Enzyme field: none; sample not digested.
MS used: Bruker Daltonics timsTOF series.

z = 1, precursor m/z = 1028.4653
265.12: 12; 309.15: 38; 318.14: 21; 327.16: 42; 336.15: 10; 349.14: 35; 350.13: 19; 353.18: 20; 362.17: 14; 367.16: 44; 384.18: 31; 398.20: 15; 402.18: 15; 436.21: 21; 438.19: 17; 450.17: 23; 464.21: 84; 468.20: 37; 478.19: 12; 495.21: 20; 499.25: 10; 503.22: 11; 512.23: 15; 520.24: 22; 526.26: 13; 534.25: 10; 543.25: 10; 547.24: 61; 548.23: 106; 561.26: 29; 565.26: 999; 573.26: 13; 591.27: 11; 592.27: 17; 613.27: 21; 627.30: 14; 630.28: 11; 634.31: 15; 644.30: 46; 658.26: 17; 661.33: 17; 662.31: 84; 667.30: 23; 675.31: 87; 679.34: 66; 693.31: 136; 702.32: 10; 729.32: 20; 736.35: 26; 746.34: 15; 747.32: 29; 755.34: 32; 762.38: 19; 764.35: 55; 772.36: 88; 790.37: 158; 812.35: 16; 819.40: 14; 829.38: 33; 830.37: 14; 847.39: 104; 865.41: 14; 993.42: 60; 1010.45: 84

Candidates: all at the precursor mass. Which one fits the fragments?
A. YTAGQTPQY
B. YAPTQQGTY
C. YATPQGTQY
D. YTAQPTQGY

The peptide is YTAQPTQGY (D).

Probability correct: 0.99
Annotated peaks: 265.12 is b2; 309.15 is int QPT-H2O; 327.16 is int QPT; 336.15 is b3; 349.14 is y3-H2O; 367.16 is y3; 384.18 is int PTQG; 398.20 is int TAQP; 436.21 is a4; 464.21 is b4; 468.20 is y4; 543.25 is b5-H2O; 547.24 is y5-H2O; 548.23 is y5-NH3; 561.26 is b5; 565.26 is y5; 634.31 is a6; 644.30 is b6-H2O; 662.31 is b6; 675.31 is y6-H2O; 693.31 is y6; 746.34 is y7-H2O; 747.32 is y7-NH3; 762.38 is a7; 764.35 is y7; 772.36 is b7-H2O; 790.37 is b7; 819.40 is a8; 829.38 is b8-H2O; 830.37 is b8-NH3; 847.39 is b8; 865.41 is y8; 1010.45 is p-H2O